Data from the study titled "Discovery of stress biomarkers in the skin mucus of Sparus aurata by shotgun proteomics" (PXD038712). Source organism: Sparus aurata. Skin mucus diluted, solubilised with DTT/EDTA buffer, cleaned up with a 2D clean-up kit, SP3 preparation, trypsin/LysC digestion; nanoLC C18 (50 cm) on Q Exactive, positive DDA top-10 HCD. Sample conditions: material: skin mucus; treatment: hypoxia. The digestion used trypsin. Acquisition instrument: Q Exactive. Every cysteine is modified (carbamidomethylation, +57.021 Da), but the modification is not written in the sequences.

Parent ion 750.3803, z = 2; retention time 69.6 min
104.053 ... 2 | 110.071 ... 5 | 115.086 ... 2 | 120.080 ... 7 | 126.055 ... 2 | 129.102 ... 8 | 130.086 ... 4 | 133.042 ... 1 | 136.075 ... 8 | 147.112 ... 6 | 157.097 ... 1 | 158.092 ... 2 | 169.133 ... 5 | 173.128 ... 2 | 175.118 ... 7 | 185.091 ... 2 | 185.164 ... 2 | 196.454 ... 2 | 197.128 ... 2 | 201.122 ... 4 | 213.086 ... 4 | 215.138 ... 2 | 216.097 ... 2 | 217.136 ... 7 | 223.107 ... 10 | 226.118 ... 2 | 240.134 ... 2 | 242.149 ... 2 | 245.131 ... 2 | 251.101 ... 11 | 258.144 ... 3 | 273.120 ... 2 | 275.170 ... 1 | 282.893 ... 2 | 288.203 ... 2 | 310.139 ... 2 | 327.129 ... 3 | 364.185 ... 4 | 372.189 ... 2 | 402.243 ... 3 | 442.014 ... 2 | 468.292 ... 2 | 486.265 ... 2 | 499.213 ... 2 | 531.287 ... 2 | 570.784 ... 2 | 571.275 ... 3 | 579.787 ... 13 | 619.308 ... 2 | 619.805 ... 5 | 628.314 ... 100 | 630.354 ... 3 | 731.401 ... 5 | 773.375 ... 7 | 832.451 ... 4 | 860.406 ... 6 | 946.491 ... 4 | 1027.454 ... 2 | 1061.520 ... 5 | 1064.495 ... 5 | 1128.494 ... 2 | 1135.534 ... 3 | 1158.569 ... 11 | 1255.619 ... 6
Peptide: LMPPDNTTVENLR (0.99)
Mods: none | Formula: C63H106N18O22S | Error: +0.7 ppm | Matched intensity: 62% | Bond coverage: 11 of 12 | Source protein: ubiquitinyl hydrolase 1 (USP9X, A0A671XWB2) | Species: Sparus aurata | Residues whose order the peaks leave open: L1-M2
Ion assignments: 628.314: y11++, 579.787: y10++, 1158.569: y10+, 175.118: y1+, 217.136: a2+, 1255.619: y11+, 731.401: y6+, 1061.520: y9+, 619.805: y11-NH3++, 201.122: internal TV, 946.491: y8+, 832.451: y7+, 213.086: internal PD, 327.129: internal PDN, 402.243: y3+, 571.275: y10-NH3++, 630.354: y5+, 104.053: imm(M), 619.308: y11-H2O++, 245.131: b2+, 310.139: internal PPD, 570.784: y10-H2O++, 185.091: internal PD-CO, 288.203: y2+, 531.287: y4+, 216.097: internal NT, 158.092: y1-NH3+, 173.128: internal TV-CO